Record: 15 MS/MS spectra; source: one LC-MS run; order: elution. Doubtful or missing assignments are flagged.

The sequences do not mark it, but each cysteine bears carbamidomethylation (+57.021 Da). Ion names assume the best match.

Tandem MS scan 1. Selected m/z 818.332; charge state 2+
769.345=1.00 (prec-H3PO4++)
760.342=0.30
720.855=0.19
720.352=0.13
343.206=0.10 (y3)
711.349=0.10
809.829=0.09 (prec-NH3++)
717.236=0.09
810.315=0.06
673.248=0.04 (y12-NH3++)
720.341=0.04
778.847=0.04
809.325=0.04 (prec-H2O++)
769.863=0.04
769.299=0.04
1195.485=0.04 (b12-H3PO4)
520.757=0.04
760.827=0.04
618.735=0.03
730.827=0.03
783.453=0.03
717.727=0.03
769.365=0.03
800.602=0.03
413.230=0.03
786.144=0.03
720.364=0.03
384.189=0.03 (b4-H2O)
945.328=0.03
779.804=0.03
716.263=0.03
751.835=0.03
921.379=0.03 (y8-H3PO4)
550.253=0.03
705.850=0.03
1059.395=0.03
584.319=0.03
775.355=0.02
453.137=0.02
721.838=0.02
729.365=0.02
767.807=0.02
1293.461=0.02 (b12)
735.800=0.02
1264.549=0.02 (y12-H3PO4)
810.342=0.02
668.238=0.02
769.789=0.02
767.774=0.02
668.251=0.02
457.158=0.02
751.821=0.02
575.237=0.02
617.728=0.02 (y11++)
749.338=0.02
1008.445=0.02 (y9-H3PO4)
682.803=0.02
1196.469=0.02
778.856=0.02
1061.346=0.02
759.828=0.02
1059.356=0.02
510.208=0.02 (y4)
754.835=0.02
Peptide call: SSVQGASS[Phospho]REGS[Phospho]PAR, 35%; S[Phospho]SVQGASSREGS[Phospho]PAR, 20%; SSVQGAS[Phospho]SREGS[Phospho]PAR, 20%; SS[Phospho]VQGASSREGS[Phospho]PAR, 10%
Same sequence; the site is what is uncertain.
Organism: Homo sapiens

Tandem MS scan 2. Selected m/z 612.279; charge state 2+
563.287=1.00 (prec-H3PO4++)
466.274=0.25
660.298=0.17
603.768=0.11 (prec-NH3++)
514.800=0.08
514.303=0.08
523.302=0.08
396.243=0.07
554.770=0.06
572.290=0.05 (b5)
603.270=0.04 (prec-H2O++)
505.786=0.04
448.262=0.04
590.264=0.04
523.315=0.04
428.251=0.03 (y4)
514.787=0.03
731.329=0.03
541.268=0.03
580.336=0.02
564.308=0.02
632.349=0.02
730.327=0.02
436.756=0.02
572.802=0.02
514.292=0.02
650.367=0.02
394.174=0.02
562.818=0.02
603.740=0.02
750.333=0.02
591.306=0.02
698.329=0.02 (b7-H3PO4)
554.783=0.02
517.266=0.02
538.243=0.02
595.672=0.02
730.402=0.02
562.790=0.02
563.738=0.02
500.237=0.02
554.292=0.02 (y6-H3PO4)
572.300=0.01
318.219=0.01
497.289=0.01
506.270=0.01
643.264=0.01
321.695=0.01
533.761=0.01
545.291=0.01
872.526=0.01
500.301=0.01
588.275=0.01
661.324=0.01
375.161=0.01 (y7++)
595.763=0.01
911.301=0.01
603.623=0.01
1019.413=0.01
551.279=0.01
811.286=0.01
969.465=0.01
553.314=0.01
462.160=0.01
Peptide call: KMSQPGS[Phospho]PSPK, 80%; KMS[Phospho]QPGSPSPK, 5%
Same sequence; the site is what is uncertain.
Organism: Homo sapiens

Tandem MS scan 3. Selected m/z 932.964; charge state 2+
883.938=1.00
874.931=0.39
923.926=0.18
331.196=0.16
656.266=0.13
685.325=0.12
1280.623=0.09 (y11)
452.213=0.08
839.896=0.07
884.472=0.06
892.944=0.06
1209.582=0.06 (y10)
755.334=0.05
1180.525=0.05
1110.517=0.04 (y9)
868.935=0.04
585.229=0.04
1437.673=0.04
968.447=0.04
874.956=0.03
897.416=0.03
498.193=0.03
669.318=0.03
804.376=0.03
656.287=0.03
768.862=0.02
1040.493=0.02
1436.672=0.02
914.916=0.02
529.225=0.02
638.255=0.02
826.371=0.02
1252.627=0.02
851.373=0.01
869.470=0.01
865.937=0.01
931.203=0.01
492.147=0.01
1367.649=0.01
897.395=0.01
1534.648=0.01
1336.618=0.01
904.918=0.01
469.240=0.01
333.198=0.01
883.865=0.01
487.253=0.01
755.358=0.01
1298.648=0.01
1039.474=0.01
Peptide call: LDLENAVLM[Oxidation]QELMAMK, 45%; LDLENAVLMQELM[Oxidation]AMK, 5%
Same sequence; the site is what is uncertain.

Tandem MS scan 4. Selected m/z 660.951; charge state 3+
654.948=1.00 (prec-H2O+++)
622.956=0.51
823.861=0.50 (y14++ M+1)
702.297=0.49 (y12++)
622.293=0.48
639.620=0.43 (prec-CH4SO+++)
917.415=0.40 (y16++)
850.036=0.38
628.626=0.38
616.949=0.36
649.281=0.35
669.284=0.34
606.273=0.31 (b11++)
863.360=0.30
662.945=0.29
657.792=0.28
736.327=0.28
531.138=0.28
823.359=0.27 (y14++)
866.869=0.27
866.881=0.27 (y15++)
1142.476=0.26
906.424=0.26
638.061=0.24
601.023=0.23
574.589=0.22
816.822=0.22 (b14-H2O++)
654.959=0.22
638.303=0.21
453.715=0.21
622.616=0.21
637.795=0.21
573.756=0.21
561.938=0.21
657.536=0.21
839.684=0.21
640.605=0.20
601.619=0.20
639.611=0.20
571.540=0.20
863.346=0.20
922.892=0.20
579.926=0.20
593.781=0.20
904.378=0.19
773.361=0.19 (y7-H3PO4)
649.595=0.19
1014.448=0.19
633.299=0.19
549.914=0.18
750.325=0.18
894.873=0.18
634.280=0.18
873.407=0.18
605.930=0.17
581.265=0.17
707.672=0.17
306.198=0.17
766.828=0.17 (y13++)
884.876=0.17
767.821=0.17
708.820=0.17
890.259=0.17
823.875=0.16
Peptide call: M[Oxidation]TSLETKTSDTET[Phospho]EPSK, 30%; M[Oxidation]TSLETKTSDTETEPS[Phospho]K, 20%; M[Oxidation]TSLETKTSDT[Phospho]ETEPSK, 15%; M[Oxidation]TSLETKTS[Phospho]DTETEPSK, 10%
Same sequence; the site is what is uncertain.

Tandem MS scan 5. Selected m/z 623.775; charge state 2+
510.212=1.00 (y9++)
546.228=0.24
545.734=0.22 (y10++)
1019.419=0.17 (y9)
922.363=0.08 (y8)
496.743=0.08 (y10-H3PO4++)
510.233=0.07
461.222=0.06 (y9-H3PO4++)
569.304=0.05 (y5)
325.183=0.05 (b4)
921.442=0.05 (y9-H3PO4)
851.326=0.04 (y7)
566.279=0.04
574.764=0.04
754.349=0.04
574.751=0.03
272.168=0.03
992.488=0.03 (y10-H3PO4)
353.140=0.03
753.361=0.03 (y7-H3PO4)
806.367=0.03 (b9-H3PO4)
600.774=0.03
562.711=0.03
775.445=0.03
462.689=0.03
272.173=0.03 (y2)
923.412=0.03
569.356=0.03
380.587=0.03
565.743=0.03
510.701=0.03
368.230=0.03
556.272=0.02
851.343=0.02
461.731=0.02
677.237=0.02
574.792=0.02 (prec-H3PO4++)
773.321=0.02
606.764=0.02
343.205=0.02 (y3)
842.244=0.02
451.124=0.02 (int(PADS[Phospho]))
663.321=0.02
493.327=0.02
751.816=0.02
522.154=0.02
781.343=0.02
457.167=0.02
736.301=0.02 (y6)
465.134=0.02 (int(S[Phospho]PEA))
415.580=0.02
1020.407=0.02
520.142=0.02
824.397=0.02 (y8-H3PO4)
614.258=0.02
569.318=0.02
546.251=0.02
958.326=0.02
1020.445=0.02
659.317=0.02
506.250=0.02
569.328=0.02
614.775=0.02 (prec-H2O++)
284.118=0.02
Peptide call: GVAPADS[Phospho]PEAPR, 99%
Molecular formula: C49H80N15O21P | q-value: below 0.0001 | Organism: Homo sapiens

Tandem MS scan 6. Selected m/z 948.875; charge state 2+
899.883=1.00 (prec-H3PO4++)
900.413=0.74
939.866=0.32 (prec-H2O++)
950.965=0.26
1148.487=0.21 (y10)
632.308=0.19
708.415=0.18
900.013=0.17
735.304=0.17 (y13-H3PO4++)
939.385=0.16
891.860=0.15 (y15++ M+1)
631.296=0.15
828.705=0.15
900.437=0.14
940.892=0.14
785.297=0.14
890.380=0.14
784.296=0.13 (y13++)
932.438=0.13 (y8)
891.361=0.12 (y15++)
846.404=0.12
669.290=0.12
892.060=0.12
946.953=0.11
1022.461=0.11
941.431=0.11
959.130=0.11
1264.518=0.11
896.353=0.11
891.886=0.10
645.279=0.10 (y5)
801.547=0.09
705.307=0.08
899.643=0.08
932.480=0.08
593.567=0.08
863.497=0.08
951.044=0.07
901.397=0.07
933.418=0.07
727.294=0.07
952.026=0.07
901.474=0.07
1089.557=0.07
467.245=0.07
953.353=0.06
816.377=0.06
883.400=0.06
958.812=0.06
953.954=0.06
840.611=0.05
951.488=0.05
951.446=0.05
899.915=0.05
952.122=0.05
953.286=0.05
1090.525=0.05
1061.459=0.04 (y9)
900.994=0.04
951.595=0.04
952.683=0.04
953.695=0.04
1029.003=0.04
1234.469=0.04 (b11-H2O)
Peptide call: DLTHS[Phospho]DSESSLHMSDR, 80%; DLTHSDS[Phospho]ESSLHMSDR, 10%
Same sequence; the site is what is uncertain.
Organism: Homo sapiens

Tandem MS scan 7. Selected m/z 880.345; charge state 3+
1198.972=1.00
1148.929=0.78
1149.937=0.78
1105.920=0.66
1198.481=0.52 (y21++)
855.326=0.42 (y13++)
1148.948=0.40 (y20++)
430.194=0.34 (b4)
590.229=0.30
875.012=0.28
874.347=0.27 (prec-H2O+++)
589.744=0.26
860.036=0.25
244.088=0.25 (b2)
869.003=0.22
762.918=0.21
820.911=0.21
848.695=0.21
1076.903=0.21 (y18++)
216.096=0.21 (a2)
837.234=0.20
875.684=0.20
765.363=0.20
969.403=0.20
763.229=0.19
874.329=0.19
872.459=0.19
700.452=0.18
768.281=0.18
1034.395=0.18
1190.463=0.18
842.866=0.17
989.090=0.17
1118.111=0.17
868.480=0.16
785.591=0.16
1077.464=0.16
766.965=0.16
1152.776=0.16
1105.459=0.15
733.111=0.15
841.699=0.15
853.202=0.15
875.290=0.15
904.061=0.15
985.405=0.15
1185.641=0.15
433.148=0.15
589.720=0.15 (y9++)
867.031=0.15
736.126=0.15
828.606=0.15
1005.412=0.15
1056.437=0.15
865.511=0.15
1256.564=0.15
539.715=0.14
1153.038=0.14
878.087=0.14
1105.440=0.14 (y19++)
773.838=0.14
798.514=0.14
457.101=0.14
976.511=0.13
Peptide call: DQVSGSGANNTEWDTGY[Phospho]DSDERR, 80%; DQVSGSGANNTEWDTGYDS[Phospho]DERR, 5%
Same sequence; the site is what is uncertain.
Organism: Homo sapiens

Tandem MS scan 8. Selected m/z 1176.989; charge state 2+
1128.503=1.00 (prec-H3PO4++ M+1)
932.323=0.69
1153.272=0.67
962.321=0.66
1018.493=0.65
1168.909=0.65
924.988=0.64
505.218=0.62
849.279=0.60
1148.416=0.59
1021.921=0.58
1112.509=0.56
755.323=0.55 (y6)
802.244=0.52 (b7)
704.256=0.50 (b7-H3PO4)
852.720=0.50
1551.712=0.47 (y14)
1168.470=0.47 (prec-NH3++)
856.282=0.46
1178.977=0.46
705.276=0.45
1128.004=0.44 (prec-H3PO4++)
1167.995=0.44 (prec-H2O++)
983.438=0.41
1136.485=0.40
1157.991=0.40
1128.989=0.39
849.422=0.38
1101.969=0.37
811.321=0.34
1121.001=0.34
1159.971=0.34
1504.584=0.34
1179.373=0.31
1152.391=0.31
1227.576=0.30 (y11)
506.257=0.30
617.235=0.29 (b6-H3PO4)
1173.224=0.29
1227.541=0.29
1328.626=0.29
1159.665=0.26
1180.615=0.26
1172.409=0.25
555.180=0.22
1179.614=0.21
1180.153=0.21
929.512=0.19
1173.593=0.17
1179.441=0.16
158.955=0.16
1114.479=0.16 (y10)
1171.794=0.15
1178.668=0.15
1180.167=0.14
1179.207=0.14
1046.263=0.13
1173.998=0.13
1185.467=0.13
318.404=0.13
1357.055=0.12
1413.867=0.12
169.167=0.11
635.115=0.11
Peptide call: CGTQT[Phospho]SSPQVLNSSASYSENR, 35%; CGTQTS[Phospho]SPQVLNSSASYSENR, 25%; CGTQTSS[Phospho]PQVLNSSASYSENR, 15%; CGT[Phospho]QTSSPQVLNSSASYSENR, 15%
Same sequence; the site is what is uncertain.
Organism: Homo sapiens

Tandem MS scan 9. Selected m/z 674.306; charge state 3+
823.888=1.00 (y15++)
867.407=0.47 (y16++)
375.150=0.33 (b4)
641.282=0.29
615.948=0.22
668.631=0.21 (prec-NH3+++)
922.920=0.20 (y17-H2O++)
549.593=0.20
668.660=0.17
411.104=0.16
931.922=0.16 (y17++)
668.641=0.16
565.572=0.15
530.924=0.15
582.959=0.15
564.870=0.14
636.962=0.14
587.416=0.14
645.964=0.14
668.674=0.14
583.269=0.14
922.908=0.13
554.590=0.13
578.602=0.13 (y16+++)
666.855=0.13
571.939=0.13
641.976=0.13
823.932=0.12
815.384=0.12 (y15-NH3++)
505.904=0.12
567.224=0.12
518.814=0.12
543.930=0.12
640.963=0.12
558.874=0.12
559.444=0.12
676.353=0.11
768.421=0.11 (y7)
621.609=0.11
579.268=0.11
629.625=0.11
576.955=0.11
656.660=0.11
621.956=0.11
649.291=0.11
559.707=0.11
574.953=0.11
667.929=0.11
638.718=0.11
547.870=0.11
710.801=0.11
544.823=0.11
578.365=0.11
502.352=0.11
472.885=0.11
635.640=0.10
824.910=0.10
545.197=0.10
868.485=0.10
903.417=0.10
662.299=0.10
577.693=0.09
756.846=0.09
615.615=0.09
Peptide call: SAESPTS[Phospho]PVTSETGSTFKK, 25%; SAESPTSPVTS[Phospho]ETGSTFKK, 15%; SAESPTSPVT[Phospho]SETGSTFKK, 10%
Same sequence; the site is what is uncertain.

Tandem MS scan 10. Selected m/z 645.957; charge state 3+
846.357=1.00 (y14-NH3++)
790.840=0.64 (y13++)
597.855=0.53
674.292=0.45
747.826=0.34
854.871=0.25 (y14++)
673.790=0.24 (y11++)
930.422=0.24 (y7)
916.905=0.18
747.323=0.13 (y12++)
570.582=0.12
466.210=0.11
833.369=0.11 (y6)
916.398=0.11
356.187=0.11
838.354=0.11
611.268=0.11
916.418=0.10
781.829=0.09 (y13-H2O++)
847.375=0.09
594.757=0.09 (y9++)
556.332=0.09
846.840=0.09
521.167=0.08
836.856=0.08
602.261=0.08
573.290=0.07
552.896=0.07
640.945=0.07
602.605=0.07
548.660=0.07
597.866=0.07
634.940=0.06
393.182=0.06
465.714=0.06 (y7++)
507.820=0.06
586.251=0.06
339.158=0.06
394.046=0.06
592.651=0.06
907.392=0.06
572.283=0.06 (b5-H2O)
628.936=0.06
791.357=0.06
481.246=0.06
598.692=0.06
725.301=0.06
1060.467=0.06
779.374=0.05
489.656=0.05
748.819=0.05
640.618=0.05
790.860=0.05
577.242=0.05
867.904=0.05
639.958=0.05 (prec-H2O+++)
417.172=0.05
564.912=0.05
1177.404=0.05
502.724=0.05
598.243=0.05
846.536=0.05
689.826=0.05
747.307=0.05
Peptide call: NLQSFGTEEPAY[Phospho]STRR, 85%
Molecular formula: C79H123N24O31P | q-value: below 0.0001 | Organism: Homo sapiens

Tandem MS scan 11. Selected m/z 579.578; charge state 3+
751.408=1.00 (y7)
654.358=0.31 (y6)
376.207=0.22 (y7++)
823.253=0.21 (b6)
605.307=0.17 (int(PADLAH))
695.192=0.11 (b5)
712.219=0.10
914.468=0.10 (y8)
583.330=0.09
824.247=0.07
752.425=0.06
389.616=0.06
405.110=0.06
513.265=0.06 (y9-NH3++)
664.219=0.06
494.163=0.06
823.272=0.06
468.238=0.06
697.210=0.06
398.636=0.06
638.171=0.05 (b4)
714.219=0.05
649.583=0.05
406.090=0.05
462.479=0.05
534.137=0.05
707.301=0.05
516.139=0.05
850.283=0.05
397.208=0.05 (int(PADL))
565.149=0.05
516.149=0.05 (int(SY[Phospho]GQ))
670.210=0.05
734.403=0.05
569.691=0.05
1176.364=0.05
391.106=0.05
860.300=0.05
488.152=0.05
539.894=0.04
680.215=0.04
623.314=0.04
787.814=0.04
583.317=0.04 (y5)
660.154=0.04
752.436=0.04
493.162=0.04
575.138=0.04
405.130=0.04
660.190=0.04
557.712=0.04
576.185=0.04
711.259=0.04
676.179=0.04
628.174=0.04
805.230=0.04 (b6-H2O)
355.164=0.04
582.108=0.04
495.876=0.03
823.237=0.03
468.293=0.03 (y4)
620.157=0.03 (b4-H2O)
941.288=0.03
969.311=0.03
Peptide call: FCSY[Phospho]GQYPADLAHK, 95%
Molecular formula: C75H106N19O25PS | Organism: Homo sapiens

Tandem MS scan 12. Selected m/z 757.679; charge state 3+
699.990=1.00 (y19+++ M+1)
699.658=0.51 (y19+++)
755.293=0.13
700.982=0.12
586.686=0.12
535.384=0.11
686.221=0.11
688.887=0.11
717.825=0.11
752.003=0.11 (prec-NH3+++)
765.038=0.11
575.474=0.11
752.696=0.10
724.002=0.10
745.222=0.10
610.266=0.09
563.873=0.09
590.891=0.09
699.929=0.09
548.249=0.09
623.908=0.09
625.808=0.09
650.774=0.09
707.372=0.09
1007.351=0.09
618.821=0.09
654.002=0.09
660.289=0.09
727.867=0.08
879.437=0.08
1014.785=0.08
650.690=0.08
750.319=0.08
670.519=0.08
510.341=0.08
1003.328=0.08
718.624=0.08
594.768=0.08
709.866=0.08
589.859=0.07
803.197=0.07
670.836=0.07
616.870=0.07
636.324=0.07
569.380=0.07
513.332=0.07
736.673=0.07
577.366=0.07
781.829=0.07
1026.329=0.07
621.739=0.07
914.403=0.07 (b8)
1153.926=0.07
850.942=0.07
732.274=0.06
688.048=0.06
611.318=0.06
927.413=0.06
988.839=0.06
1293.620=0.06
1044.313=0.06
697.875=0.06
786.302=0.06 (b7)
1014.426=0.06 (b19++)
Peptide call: SSPY[Phospho]GTLKPEEM[Oxidation]SGPGLAEPK, 50%

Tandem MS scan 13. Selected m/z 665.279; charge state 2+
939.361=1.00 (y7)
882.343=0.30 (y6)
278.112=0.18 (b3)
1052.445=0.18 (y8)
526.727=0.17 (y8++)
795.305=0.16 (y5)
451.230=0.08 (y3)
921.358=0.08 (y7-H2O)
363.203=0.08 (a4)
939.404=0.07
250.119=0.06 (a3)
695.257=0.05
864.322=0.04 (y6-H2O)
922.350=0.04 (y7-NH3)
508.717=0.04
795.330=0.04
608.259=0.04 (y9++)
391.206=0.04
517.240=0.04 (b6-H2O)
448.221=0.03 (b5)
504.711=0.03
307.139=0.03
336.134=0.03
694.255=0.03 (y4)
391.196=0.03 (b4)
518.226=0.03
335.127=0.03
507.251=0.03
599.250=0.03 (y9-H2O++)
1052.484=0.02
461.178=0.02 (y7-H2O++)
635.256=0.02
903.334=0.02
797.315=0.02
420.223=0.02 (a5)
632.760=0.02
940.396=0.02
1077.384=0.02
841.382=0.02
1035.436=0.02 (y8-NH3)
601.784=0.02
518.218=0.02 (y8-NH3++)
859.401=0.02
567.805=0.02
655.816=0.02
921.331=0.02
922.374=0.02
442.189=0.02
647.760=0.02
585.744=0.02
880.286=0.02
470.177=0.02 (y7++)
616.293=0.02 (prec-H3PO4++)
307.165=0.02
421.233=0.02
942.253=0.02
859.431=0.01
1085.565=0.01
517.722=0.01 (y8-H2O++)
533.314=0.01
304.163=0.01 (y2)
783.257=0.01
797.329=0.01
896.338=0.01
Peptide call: GGYIGSTY[Phospho]FER, 99%
Molecular formula: C57H81N14O21P | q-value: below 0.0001 | Organism: Homo sapiens

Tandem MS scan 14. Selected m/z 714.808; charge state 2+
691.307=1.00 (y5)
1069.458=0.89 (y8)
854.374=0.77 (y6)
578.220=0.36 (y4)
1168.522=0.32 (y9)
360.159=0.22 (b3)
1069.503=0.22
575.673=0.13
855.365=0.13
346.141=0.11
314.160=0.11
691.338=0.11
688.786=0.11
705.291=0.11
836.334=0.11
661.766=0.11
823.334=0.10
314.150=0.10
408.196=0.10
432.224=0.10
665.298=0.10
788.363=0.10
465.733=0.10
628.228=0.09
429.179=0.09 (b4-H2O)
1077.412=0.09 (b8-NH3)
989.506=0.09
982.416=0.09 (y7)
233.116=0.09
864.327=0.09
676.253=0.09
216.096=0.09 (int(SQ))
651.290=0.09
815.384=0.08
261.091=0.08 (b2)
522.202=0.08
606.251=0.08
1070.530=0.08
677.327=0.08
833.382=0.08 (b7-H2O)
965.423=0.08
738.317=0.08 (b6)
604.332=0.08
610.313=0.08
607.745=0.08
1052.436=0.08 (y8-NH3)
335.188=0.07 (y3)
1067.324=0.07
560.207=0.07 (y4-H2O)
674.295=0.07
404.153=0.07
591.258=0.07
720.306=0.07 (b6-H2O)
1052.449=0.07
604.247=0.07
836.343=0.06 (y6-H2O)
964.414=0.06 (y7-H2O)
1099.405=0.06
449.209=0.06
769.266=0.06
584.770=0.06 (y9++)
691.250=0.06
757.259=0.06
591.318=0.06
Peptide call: EMVSQYLY[Phospho]TSK, 99%
Molecular formula: C60H94N13O23PS | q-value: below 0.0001 | Organism: Homo sapiens

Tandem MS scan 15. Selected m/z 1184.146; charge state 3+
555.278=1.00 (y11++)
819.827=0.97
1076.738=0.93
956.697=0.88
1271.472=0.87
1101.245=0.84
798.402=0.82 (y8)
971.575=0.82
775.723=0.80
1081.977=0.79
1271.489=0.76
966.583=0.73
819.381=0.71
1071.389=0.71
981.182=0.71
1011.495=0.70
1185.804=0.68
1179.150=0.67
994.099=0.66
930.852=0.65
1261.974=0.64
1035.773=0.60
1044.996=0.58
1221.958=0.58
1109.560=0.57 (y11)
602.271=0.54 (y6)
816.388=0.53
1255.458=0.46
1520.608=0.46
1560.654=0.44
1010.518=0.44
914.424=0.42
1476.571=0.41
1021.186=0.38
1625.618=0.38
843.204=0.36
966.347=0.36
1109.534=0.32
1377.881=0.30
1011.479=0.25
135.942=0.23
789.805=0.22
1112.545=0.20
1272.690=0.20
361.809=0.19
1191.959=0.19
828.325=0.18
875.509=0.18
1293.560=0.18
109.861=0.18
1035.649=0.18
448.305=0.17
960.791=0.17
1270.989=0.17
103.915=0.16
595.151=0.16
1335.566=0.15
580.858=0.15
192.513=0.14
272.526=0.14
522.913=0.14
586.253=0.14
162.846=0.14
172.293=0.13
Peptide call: TDPAS[Phospho]LETGQDSEDDSGEPEDWVPDPVDADPGK, 20%; T[Phospho]DPASLETGQDSEDDSGEPEDWVPDPVDADPGK, 20%; TDPASLET[Phospho]GQDSEDDSGEPEDWVPDPVDADPGK, 5%; TDPASLETGQDS[Phospho]EDDSGEPEDWVPDPVDADPGK, 5%
Same sequence; the site is what is uncertain.

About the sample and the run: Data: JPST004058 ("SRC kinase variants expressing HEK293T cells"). The sample under study is from Homo sapiens. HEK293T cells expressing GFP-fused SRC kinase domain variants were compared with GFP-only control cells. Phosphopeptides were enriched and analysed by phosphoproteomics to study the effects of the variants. Sample details: strain: HEK293T; material: cell lysate; extract: TiO2 phosphopeptide enrichment. The proteins underwent trypsin digestion.